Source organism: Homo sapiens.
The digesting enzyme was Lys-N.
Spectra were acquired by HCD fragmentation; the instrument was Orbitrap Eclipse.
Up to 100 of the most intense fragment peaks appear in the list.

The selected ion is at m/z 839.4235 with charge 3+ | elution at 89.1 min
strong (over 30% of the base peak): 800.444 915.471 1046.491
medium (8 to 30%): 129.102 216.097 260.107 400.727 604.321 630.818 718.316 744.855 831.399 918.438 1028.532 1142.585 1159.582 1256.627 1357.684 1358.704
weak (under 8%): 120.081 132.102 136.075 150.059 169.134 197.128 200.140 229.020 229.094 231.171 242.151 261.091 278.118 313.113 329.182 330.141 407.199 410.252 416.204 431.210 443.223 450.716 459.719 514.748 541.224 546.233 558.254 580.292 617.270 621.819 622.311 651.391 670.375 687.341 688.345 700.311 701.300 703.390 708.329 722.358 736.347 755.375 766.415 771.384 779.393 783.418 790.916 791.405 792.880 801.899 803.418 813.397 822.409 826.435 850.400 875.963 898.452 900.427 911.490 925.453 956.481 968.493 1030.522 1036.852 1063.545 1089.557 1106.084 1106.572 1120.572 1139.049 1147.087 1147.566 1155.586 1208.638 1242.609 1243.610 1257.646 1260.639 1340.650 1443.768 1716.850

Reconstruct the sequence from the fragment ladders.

Precursor m/z 839.4235 at 3+ works out to 2515.249 Da neutral mass.

The y ladder begins at 19.018 (water plus a proton) and is read from the C-terminus:
y1 150.059: +131.041 = M
y2 278.118: +128.059 = Q
y 604.321: +326.203 = a stretch of undetermined residues
y 703.390: +99.069 = V
y 800.444: +97.054 = P
y 915.471: +115.027 = D
y 1142.585: +227.114 = a gap (could be L/I + N, or Q + V, in either order)
y 1256.627: +114.042 = N
y 1357.684: +101.057 = T
Delta mass, final y ion to intact peptide (MH+): 1158.57 = a stretch of undetermined residues

b ladder, read from the N-terminal end, beginning with a proton (1.007):
b2 200.140: +199.133 = a gap (could be A + K, in either order)
b4 431.210: +231.070 = a gap (could be A + C(+57.02), in either order)
b5 546.233: +115.023 = D
b6 617.270: +71.037 = A
b7 718.316: +101.046 = T
b8 831.399: +113.083 = L/I
b9 918.438: +87.039 = S
b10 1046.491: +128.053 = Q
b11 1159.582: +113.091 = L/I
b12 1260.639: +101.057 = T
b 1716.850: +456.211 = a stretch of undetermined residues

These singly charged ions give only part of the sequence: [199.133][231.070]DATLSQLTN[227.114]DPV[326.203]QM. L stands for leucine or isoleucine, which have the same mass.

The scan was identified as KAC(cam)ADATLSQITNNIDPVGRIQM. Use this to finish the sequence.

- KA: calculated 199.132, observed 199.133
- C(cam)A: calculated 231.068, observed 231.070
- NI: calculated 227.127, observed 227.114
- GRI: calculated 326.207, observed 326.203
The peptide's calculated mass is 2515.252 Da.

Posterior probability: 99%
Peak assignments:
y1+ 150.059
y2+ 278.118
y5+ 604.321
y6+ 703.390
y7+ 800.444
y7++ 400.727
y8+ 915.471
y10+ 1142.585
y11+ 1256.627
y12+ 1357.684
b2+ 200.140
b4+ 431.210
b5+ 546.233
b6+ 617.270
b7+ 718.316
b8+ 831.399
b8++ 416.204
b9+ 918.438
b9++ 459.719
b10+ 1046.491
b11+ 1159.582
b11++ 580.292
b12+ 1260.639
b12++ 630.818
b14++ 744.855
b16+ 1716.850
b20++ 1063.545
y2-H2O+ 260.107
y2-NH3+ 261.091
y7-NH3+ 783.418
y8-NH3+ 898.452
y12-NH3+ 1340.650
y14-H2O++ 790.916
y14-NH3++ 791.405
b7-H2O+ 700.311
b7-NH3+ 701.300
b8-H2O+ 813.397
b8-H2O++ 407.199
b9-H2O+ 900.427
b9-H2O++ 450.716
b10-H2O++ 514.748
b12-H2O+ 1242.609
b12-NH3+ 1243.610
b12-H2O++ 621.819
b12-NH3++ 622.311
b14-NH3++ 736.347
b15-NH3++ 792.880
b16-NH3++ 850.400
int(PV-CO) 169.134
int(PV) 197.128
int(SQ) 216.097
int(NN) 229.094
int(QI) 242.151
int(LSQ) 329.182
int(TNN) 330.141
int(PVGR) 410.252
int(ITNN) 443.223
int(PVGRIQ) 651.391